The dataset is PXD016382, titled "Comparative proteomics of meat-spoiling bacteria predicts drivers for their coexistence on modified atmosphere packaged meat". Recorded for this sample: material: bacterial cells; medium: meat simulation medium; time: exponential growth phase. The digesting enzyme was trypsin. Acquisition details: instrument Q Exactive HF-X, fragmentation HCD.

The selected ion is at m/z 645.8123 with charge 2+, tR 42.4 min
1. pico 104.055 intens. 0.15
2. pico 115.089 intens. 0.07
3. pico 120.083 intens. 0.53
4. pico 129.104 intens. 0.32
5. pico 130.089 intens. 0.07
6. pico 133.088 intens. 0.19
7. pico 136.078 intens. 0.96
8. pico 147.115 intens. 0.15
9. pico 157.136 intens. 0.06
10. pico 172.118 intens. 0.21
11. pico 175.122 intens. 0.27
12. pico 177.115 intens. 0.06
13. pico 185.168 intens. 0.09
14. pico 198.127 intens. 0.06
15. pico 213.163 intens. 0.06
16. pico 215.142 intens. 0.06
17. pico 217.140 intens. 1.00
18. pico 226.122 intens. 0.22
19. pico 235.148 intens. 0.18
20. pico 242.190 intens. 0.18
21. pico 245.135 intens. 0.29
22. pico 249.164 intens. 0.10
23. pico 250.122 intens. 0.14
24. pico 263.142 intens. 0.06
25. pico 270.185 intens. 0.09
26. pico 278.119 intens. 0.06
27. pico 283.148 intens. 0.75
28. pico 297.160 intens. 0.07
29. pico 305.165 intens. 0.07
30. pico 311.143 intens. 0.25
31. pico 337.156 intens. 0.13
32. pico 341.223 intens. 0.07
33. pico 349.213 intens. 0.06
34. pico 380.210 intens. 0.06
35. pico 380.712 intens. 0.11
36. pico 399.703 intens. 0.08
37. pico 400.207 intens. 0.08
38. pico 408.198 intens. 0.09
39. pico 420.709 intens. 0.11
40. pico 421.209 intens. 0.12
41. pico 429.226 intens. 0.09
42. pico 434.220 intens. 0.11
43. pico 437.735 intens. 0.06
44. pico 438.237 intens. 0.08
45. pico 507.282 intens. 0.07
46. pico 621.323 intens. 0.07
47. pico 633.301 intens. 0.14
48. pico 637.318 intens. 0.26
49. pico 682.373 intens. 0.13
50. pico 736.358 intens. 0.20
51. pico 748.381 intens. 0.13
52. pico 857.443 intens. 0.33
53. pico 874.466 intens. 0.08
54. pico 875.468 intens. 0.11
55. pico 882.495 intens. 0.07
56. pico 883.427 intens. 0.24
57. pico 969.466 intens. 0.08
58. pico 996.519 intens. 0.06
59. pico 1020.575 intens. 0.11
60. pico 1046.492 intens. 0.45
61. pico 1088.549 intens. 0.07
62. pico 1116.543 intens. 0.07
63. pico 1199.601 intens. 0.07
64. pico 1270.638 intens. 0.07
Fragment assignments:
- 147.12: y1 +K
- 349.21: y3 +TT
- 507.28: y5 +SA
- 621.32: y6 +N
- 736.36: y7 +D
- 883.43: y8 +F
- 1046.49: y9 +Y
- 245.14: b2 +MI
- 408.20: b3 +Y
- 129.10: y1-18
- 130.09: y1-17
- 217.14: a2
- 380.21: a3
- 104.06: imm M
- 120.08: imm F
- 136.08: imm Y
Possible sequences:
* MIYFDNSATTK, almost certain, 99%
PTMs: none
Explained intensity: 44%
Bond coverage: 7 of 10
Precursor neutral mass: 1289.610 Da
Residues whose order the peaks leave open: M1-I2, S7-A8
Looks chimeric with: FYEPQAGEMSIGNHNLK [z=3] - b2 311.14, y6 682.37, y8 882.50, y11 1199.60, y12 1270.64